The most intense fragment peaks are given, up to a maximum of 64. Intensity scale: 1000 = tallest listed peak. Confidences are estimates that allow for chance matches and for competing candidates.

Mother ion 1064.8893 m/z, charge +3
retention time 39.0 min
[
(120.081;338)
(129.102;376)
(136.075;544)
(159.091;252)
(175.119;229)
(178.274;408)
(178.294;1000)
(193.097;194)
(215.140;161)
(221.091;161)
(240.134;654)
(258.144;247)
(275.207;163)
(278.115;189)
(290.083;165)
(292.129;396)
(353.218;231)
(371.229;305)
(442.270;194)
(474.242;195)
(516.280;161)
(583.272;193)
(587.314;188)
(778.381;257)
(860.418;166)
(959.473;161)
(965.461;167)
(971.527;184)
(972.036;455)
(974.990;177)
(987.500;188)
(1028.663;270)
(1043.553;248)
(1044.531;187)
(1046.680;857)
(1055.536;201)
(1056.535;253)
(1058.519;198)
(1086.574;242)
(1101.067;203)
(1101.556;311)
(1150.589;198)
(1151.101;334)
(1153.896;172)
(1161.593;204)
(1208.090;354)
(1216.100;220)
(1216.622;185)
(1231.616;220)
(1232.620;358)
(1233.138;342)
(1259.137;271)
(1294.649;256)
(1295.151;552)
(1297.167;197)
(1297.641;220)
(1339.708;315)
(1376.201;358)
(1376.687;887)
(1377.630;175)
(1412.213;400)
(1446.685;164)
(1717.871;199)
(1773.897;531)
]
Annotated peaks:
175.12: y1
1773.90: y15
1086.57: y19^2
1151.10: y20^2
1259.14: y22^2
1294.65: y23^2
1376.20: y24^2
258.14: b3
371.23: b4
442.27: b5
240.13: b3-18
353.22: b4-18
587.31: b6-18
120.08: imm. F
136.08: imm. Y
1295.15: y23^2+i
Candidate peptides:
- ASVLAYASEESVLVGYVDYGNFEILSLKR (probable, 90%)
Chemical formula: C146H226N34O46
Mass error: +2.2 ppm
Share of listed intensity explained: 29%
Backbone bonds with an ion: 9 of 28
Source protein: Tudor domain-containing protein 1 (Tdrd1, Q99MV1)
Taxon: Mus musculus
Order taken from the database: A1-V3, S8-E9, S11-V14, G15-K28

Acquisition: organism=Mus musculus. Conditions of this sample: material: chromatoid body from testis; genotype: control (Smg6 floxed, Ngn3-Cre negative); extract: DDX4 immunoprecipitation (chromatoid body isolation). The proteins underwent trypsin digestion. Fragmentation was carried out by HCD, with LTQ Orbitrap Elite as the instrument.